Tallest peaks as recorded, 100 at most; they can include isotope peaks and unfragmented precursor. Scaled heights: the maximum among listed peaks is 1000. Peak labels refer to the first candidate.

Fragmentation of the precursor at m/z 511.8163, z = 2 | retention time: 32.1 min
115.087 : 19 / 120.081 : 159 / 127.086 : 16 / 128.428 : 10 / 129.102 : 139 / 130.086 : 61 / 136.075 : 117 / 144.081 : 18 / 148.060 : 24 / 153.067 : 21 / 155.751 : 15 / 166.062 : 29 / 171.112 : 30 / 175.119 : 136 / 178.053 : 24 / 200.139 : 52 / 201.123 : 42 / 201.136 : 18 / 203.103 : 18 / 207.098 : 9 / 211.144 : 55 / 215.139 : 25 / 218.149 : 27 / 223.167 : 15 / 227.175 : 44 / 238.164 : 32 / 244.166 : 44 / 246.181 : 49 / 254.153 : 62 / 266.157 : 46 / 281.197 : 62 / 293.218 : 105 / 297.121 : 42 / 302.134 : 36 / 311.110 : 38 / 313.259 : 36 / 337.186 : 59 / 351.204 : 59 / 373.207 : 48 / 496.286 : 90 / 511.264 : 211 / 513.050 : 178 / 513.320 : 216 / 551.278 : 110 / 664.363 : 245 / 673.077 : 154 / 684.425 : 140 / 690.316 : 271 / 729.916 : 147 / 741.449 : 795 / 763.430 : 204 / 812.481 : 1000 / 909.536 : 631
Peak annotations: y2 +VK (246.18); y6 (684.43); y7 +G (741.45); y8 +A (812.48); y9 +P (909.54); b2 +IP (211.14); b6 (551.28); b7 +L (664.36); y1-H2O (129.10); y1-NH3 (130.09); int(LI) (227.18)
Match: IPAGPDLIVK - 0.99
Chemical formula: C48H83N11O13; Precursor error: +0.8 ppm; Share of listed intensity explained: 52%; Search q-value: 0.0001; Protein match: Cytochrome f (petA, P23577); Position in protein: 239-248; Species: Chlamydomonas reinhardtii; Residues whose order the peaks leave open: P5-D6, V9-K10

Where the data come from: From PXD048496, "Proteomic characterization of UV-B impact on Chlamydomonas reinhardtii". Taxonomy: Chlamydomonas reinhardtii. Cells disrupted with glass beads; membrane-enriched pellet solubilized in SDS/Laemmli, stacked in NuPAGE gel, in-gel trypsin digestion; nanoLC-MS/MS on a C18 column with 120-min gradient, Q Exactive HF, label-free. Conditions of this sample: material: cells, membrane-enriched pellet; treatment: UV-B; time: 16 h; medium: High Salt Medium. Enzyme: trypsin. Recorded on Q Exactive HF.